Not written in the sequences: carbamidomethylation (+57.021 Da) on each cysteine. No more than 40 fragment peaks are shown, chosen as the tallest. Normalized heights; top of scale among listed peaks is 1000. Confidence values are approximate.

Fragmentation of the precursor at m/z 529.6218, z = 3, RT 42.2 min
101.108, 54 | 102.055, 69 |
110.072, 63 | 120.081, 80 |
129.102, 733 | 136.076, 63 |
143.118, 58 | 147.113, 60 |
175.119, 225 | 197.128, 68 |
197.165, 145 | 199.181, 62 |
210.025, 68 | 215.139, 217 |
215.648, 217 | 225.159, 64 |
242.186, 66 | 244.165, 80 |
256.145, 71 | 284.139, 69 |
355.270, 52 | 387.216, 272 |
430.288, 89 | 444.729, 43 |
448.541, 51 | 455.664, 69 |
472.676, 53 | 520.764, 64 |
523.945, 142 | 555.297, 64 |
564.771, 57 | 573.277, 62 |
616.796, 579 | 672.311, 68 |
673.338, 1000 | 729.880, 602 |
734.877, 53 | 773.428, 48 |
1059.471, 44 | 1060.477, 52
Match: KLISQEDVEDVRR
Confidence: confident
Elemental formula: C66H115N21O24
Mass error: +0.7 ppm
Bonds covered: 8 of 12
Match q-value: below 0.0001
Protein match: non-specific serine/threonine protein kinase (AXG93_3960s1100, A0A176VIS6)
Residues: 200-212
Stretches of unproven order: Q5-E6, V8-D10, V11-R12
Annotated peaks: 175.119 -> y1; 430.288 -> y3; 215.648 -> y3^2; 773.428 -> y6; 387.216 -> y6^2; 444.729 -> y7^2; 573.277 -> y9^2; 616.796 -> y10^2; 673.338 -> y11^2; 729.880 -> y12^2; 242.186 -> b2; 355.270 -> b3; 564.771 -> y9-NH3^2; 225.159 -> b2-NH3; 101.108 -> a1; 523.945 -> parent-NH3^3; 102.055 -> imm. E

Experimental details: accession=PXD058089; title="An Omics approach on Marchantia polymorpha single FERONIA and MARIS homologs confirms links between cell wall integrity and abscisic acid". The sample was obtained from Marchantia polymorpha. Conditions of this sample: run type: fraction series; material: thallus with rhizoids; pooled conditions: Tak-1, Tak-2, Mpfer-1, Mpmri-1; extract: strong cation exchange fractionation; fraction: SCX fraction 8. Cleaved with trypsin. Mass spectrometer: Q Exactive Plus. Fragmentation method: HCD.